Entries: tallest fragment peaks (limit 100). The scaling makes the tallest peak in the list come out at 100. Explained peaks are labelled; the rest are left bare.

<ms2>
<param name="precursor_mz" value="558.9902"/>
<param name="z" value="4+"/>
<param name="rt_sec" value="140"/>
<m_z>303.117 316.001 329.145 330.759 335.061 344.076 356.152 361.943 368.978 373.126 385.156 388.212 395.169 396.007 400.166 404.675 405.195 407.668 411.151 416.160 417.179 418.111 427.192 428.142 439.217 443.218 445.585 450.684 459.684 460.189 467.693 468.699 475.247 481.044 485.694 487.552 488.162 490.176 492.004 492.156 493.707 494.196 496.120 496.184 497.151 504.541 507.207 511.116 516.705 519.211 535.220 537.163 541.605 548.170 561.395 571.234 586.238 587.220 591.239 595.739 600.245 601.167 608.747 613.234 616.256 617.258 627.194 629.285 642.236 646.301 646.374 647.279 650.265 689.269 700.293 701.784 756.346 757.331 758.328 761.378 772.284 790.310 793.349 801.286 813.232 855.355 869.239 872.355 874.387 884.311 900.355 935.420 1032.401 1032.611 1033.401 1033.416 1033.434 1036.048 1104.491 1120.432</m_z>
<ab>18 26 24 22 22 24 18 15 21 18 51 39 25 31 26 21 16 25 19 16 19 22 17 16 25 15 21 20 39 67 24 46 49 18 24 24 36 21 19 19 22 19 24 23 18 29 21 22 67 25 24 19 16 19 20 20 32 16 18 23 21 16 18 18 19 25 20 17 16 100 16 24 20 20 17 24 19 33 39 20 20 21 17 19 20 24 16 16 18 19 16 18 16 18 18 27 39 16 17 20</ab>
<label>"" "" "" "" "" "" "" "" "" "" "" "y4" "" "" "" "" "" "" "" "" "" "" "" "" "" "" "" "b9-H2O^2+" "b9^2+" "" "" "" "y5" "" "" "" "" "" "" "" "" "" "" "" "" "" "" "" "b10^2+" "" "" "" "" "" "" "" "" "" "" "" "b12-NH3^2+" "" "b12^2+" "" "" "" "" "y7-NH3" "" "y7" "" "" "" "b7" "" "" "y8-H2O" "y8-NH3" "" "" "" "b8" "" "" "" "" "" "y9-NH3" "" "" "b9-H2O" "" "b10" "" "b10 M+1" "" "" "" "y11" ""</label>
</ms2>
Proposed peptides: {"GGQDHHGTQNPSQDQGNSPSGK": "90%"}
Modified residues: none
Monoisotopic mass: 2231.9540 Da
Mass error: -10.0 ppm
Backbone bonds with an ion: 9 of 21
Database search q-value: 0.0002
Measured neutral mass: 2231.932 Da
Order taken from the database: G1-G7, Q13-Q15, G16-N17, P19-K22

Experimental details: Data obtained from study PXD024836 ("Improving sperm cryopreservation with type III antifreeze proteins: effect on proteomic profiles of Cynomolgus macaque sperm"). Experimental condition: organism: Macaca fascicularis; material: sperm. Enzymatic digestion was performed using trypsin. Instrument used: timsTOF Pro.